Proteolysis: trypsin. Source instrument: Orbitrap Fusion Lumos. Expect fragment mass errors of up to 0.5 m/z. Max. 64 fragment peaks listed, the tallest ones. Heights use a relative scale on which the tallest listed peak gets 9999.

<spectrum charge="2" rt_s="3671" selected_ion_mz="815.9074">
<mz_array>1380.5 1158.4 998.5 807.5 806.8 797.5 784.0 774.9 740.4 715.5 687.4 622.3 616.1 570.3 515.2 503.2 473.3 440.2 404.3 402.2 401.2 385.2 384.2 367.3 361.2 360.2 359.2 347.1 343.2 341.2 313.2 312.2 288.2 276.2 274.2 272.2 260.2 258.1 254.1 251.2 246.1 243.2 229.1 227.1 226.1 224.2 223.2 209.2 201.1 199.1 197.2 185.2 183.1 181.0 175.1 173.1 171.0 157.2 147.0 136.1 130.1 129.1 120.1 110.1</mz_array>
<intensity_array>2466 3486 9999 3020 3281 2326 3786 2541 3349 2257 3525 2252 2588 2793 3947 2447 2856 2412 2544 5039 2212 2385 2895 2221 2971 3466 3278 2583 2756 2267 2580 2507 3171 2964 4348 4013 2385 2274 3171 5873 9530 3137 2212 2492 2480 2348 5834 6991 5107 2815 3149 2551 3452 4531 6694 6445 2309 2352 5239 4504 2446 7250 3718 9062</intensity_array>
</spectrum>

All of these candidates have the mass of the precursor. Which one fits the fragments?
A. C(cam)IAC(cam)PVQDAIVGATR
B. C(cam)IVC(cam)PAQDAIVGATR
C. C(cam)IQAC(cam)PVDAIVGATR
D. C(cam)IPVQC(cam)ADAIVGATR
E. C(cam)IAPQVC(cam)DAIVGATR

C (C(cam)IQAC(cam)PVDAIVGATR). The number of matched b and y ions is 10 for A, 9 for B, 12 for C, 9 for D and 10 for E.

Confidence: 99%
What each peak is: y1 = 175.1, y2 = 276.2, y3 = 347.1, y4 = 404.3, y5 = 503.2, y7 = 687.4, y10 = 998.5, y11 = 1158.4, b2 = 274.2, b3 = 402.2, b4 = 473.3, y1-H2O = 157.2, y2-H2O = 258.1, b3-H2O = 384.2, b5-NH3 = 616.1, a2 = 246.1, prec-H2O^2 = 806.8